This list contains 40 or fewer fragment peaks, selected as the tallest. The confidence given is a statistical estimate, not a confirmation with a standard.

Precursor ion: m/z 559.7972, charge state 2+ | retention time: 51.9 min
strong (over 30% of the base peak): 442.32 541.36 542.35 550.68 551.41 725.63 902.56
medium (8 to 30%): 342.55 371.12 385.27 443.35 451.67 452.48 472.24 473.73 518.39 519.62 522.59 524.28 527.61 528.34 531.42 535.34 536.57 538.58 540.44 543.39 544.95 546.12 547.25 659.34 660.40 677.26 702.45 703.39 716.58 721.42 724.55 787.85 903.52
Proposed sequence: TDSLM(+15.99)LGPLR
Estimated probability: 0.90
Close rivals: none in contention
Calculated mass: 1117.5801 Da; Precursor mass error: -0.3 ppm; Intensity explained: 39%; Bonds covered: 4 of 9; Protein: Phosphatidylglycerol--prolipoprotein diacylglyceryl transferase (lgt, Q182Z4); Species: Clostridioides difficile; Measured neutral mass: 1117.580 Da; Residues whose order the peaks leave open: T1-D2, S3-L4, M5-L6, P8-R10
Interpreted peaks:
mz,ion
385.27,y3
442.32,y4
702.45,y6
902.56,y8
677.26,b6
659.34,b6-H2O
550.68,p-H2O²⁺
443.35,y4+i
903.52,y8+i

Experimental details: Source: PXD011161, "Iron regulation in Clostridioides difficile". The sample under study is from Clostridioides difficile 050-P50-2011. Sample details: material: cells (cytoplasmic proteome); genotype: wild type; treatment: high iron; dose: 15 µM iron; time: exponential growth phase; medium: Clostridium difficile minimal medium (CDMM). Digested with trypsin. Which instrument and fragmentation? LTQ Orbitrap Elite and CID. Fragment masses are of low resolution, good to about 0.5 m/z.